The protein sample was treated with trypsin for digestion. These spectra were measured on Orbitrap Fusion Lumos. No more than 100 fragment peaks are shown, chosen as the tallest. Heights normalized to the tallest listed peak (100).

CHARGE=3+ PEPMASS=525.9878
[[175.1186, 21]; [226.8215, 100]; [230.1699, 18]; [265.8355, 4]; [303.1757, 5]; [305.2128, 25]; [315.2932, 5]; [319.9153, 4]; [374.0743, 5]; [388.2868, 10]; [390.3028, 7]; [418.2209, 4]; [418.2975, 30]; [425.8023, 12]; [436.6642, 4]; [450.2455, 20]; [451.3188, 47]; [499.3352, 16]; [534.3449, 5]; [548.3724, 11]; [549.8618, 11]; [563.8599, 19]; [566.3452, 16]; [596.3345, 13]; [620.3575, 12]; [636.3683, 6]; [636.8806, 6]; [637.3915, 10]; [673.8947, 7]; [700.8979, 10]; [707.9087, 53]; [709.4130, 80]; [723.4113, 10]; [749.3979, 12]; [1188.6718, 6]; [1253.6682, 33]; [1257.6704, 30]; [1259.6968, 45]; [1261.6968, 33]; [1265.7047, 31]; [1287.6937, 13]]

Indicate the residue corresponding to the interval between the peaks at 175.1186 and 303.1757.
Measured gap 128.0571 versus residue mass 128.0586: a match to glutamine (Q).

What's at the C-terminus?
Arginine [R].

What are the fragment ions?
- 175.1186: y1
- 303.1757: y2
- 305.2128: tag ion
- 390.3028: a1
- 418.2975: b1
- 425.8023: b2^2
- 450.2455: y3
- 499.3352: b3^2
- 563.8599: b4^2
- 637.3915: b5^2

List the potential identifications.
[+304.2071]-LK[+304.2071]FEFQR [0.99]

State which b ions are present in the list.
b1, b2, b3, b4 and b5.